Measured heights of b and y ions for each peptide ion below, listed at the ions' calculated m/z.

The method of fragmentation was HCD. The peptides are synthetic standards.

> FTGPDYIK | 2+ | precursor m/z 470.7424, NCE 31
147.113 39 y1
249.123 28 b2
260.197 11 y2
318.174 8 y5++
397.208 4 y7++
423.260 12 y3
538.287 5 y4
635.340 16 y5
692.361 100 y6
793.409 55 y7

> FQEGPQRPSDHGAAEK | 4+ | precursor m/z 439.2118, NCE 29
147.113 36 y1
276.134 50 b2
306.659 26 y6++
347.193 7 y3
364.172 5 y7++
405.177 4 b3
418.230 9 y4
427.199 4 b11+++
431.550 48 y12+++
446.206 2 b12+++
450.557 100 y13+++
456.215 20 y9++
470.735 2 b8++
475.251 53 y5
493.564 41 b14+++
493.571 41 y14+++
534.265 23 y10++
536.257 9 y15+++
559.251 2 b5
571.765 4 b10++
598.294 12 y11++
612.310 17 y6
646.821 28 y12++
675.331 56 y13++
727.337 3 y7
739.853 10 y14++
814.369 4 y8
911.422 6 y9

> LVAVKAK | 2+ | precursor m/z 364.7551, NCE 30
147.113 13 y1
213.160 20 b2
218.150 15 y2
308.213 4 y6++
346.245 24 y3
445.313 13 y4
516.350 100 y5
615.419 24 y6

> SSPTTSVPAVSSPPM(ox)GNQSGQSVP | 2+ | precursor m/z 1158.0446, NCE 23
116.071 5 y1
474.219 4 b5
561.251 6 b6
660.320 100 b7
828.410 9 b9
927.478 62 b10
1014.510 22 b11
1101.542 32 b12
1117.494 6 y11
1214.547 68 y12
1301.579 16 y13
1388.611 32 y14
1442.683 7 b15
1487.679 8 y15
1655.769 93 y17
1741.806 6 b18

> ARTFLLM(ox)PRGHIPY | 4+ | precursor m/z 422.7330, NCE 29
165.100 1 b3++
182.081 5 y1
228.146 7 b2
238.634 1 b4++
279.134 100 y2
295.176 1 b5++
329.193 14 b3
351.719 1 b6++
367.195 1 y9+++
392.218 2 y3
404.890 1 y10+++
420.230 4 y7++
432.905 1 b11+++
476.262 46 b4
493.747 3 y8++
550.289 13 y9++
551.813 1 b9++
580.324 1 b10++
589.346 8 b5
606.832 3 y10++
648.853 8 b11++
680.366 2 y11++
702.430 2 b6
705.395 1 b12++
839.452 4 y7
986.488 1 y8

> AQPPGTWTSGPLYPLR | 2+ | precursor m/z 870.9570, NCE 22
200.103 3 b2
297.156 1 b3
385.256 2 y3
548.319 1 y4
552.278 1 b6
738.357 1 b7
758.456 1 y6
771.409 100 y14++
815.477 1 y7
835.438 1 y15++
839.405 1 b8
902.509 1 y8
926.437 1 b9
1003.557 1 y9
1189.636 1 y10
1193.595 1 b12
1356.658 1 b13
1444.758 1 y13
1541.811 2 y14

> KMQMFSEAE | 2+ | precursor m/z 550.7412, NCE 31
148.060 100 y1
219.098 68 y2
260.143 3 b2
333.659 1 b5++
348.140 3 y3
377.175 3 b6++
388.201 11 b3
435.172 7 y4
441.696 1 b7++
519.242 13 b4
582.241 2 y5
666.310 22 b5
713.281 1 y6
753.342 12 b6
882.385 45 b7
953.422 18 b8

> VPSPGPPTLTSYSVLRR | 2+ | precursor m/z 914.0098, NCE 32
175.119 48 y1
197.128 4 b2
284.160 4 b3
695.396 23 y12++
772.433 100 y14++
815.949 46 y15++
864.476 42 y16++
1652.901 5 b16